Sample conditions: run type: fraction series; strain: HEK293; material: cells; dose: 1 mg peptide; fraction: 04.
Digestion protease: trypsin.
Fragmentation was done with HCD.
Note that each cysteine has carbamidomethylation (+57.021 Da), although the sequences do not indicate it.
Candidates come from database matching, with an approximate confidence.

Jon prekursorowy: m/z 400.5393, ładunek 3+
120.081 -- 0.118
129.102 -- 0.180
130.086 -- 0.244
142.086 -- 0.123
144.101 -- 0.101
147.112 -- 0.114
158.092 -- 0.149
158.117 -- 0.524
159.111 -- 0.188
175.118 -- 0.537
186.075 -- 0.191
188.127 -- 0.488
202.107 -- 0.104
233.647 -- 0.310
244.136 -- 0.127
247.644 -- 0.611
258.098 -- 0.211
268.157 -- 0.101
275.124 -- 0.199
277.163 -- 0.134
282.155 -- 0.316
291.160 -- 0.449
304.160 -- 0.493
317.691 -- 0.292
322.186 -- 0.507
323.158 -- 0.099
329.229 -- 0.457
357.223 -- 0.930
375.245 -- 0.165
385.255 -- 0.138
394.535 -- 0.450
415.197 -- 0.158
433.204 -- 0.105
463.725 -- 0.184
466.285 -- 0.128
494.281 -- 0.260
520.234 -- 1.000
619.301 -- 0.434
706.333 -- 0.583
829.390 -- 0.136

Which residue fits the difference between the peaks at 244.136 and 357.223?
Difference 113.087, in line with leucine or isoleucine (L/I) (residue mass 113.084).

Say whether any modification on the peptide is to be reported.
No reportable modification.

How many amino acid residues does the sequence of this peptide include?
The peptide has 10 residues.

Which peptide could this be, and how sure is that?
RSLHSVSEER
Estimated probability: 99%
Next best: none

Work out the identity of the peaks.
158.092 is y1-NH3 | 175.118 is y1 | 244.136 is b2 | 247.644 is b4 2+ | 282.155 is b5-H2O 2+ | 291.160 is b5 2+ | 304.160 is y2 | 329.229 is a3 | 357.223 is b3 | 394.535 is parent-H2O 3+ | 433.204 is y3 | 466.285 is a4 | 494.281 is b4 | 520.234 is y4 | 619.301 is y5 | 706.333 is y6